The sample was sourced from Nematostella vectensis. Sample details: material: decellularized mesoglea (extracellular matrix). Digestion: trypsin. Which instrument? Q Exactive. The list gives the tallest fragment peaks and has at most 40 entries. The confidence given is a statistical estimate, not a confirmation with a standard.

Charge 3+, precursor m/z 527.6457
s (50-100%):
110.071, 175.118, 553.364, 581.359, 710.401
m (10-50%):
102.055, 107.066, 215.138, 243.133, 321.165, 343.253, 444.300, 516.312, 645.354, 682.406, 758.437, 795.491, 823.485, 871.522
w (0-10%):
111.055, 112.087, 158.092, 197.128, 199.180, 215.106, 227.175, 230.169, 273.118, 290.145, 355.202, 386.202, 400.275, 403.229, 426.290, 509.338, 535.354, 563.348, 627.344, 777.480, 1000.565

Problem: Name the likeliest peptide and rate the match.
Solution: (tmt)-LTHEIIELIDR, 0.99

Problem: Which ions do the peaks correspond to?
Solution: {"710.401": "b(4)", "581.359": "b(3)", "553.364": "a(3)", "175.118": "y(1)", "110.071": "imm(H)", "758.437": "y(6)", "444.300": "b(2)", "102.055": "imm(E)", "645.354": "y(5)", "682.406": "a(4)", "516.312": "y(4)", "871.522": "y(7)", "243.133": "int. EI", "823.485": "b(5)", "795.491": "a(5)", "343.253": "b(1)", "215.138": "int. EI-28", "627.344": "y(5)-18", "273.118": "y(2)-17", "563.348": "b(3)-18", "199.180": "int. II-28", "230.169": "intact tag", "403.229": "y(3)", "1000.565": "y(8)", "426.290": "b(2)-18", "158.092": "y(1)-17", "386.202": "y(3)-17", "290.145": "y(2)", "112.087": "imm(R-17)", "227.175": "int. II"}

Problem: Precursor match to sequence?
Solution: The theoretical value, m/z 527.6452, yields a relative error of +1.0 ppm.

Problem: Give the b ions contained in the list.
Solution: b1, b2, b3, b4 and b5.

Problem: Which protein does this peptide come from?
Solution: IQ motif and ubiquitin-like domain-containing protein (NEMVEDRAFT_v1g60296, A7RFL8), residues 350 to 360.